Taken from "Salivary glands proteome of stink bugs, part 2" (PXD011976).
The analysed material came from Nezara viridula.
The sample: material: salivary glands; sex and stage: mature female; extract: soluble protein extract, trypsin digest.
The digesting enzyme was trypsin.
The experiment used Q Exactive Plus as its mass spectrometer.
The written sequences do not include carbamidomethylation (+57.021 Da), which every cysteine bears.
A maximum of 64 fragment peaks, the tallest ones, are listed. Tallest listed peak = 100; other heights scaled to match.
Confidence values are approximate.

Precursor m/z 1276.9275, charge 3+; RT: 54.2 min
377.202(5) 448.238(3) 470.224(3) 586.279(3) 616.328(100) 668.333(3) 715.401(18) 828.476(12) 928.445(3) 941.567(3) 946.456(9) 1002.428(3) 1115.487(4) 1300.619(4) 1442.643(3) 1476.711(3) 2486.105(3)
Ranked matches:
#1 NEAGTIVNFPGAEPYSGENLMYEECDILVPAATEK 90%
Elemental formula: C167H254N40O59S2; Monoisotopic mass: 3827.7546 Da; Backbone bonds with an ion: 9 of 34; Protein: glutamate dehydrogenase [NAD(P)(+)] (NEZAVI_LOCUS13848, A0A9P0HQ11); Measured neutral mass: 3827.761 Da; Residues the ladder does not order: N1-I6, V7-F9, P10-E13, P14-D26, P30-A31, T33-K35
Assignments:
y3: 377.20
y4: 448.24
int. PAATE: 470.22
b6: 586.28
y6: 616.33
b7-NH3: 668.33
y7: 715.40
y8: 828.48
b9-H2O: 928.45
y9: 941.57
b9: 946.46
b13: 1300.62